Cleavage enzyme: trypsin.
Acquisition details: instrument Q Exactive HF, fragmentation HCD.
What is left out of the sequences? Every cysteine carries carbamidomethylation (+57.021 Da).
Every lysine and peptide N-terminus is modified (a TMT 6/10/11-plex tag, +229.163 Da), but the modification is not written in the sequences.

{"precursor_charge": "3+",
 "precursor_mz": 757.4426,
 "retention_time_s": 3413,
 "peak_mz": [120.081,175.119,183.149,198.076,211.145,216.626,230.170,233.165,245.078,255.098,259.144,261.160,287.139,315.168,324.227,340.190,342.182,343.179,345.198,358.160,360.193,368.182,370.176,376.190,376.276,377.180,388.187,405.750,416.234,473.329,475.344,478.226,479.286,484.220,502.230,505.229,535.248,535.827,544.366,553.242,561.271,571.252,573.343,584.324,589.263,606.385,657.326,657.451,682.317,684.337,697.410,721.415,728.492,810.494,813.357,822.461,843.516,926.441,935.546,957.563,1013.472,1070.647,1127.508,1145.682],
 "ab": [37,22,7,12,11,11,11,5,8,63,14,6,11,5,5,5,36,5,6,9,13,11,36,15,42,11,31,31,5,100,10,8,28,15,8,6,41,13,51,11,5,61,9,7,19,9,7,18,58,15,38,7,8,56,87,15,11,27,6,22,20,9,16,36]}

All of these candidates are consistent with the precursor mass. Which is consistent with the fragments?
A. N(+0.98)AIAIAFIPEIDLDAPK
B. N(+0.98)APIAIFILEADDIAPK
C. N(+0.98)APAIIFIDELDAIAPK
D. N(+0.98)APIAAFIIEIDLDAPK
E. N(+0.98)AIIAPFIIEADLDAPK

Final answer: C, N(+0.98)APAIIFIDELDAIAPK. A count of matched b and y ions gives 5 for A, 10 for B, 13 for C, 6 for D and 8 for E.

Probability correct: 99%
Identified fragments:
120.081  immonium F
230.170  intact tag
345.198  b1+
358.160  int. IDE
376.190  int. FID
376.276  y1+
416.234  b2+
473.329  y2+
505.229  int. FIDE
544.366  y3+
584.324  b4+
657.451  y4+
697.410  b5+
728.492  y5+
810.494  b6+
843.516  y6+
957.563  b7+
1070.647  b8+